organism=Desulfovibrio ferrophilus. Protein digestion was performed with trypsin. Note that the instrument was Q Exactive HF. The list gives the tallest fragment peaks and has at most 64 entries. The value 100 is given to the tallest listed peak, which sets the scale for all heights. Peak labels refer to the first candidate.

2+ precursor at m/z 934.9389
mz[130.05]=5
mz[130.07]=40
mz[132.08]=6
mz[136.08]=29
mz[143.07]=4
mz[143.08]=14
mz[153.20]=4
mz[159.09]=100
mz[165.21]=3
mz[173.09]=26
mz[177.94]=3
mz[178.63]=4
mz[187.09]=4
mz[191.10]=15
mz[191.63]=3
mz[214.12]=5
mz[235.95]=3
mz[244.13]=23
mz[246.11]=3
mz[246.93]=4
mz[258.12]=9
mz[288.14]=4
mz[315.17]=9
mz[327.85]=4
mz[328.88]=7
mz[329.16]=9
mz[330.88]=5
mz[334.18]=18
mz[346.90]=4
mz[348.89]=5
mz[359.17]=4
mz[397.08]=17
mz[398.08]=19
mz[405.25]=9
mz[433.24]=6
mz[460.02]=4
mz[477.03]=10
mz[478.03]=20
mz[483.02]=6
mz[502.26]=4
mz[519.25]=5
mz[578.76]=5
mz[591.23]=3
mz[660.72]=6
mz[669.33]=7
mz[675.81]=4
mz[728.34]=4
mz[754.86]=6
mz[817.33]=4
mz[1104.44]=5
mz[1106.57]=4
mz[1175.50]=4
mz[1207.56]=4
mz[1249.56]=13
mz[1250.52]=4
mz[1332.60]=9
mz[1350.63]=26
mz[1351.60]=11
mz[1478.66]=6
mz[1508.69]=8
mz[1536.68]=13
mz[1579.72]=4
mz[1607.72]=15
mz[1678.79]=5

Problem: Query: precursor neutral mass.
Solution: The expression (m/z − 1.00728) × 2 evaluates to 1867.863 Da.

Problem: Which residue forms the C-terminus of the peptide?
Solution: It is threonine (T).

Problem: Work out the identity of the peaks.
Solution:
y2 +AT: 191.10
y5 +WAA: 519.25
y11: 1250.52
b3 +LGY: 334.18
b4 +V: 433.24
b11: 1249.56
b12 +T: 1350.63
b12++: 675.81
b13 +W: 1536.68
b14 +A: 1607.72
b15 +A: 1678.79
y2-H2O: 173.09
y3-H2O: 244.13
y4-H2O: 315.17
b5-H2O: 502.26
b12-H2O: 1332.60
a4: 405.25
a13: 1508.69
internal AA: 143.08
internal AAA: 214.12
internal WA: 258.12
internal TW: 288.14
internal WAA: 329.16
internal TWA: 359.17
imm(Y): 136.08
imm(W): 159.09

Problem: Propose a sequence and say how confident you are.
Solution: LGYVSVDRDEDTWAAAT
Match probability: 99%
Alternatives: none close

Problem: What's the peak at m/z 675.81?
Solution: m/z 675.81 corresponds to b12++, i.e. the first 12 residues (LGYVSVDRDEDT), charge 2+.

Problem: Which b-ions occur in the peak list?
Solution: b3, b4, b11, b12, b13, b14 and b15.

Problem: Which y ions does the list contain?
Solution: y2, y5 and y11.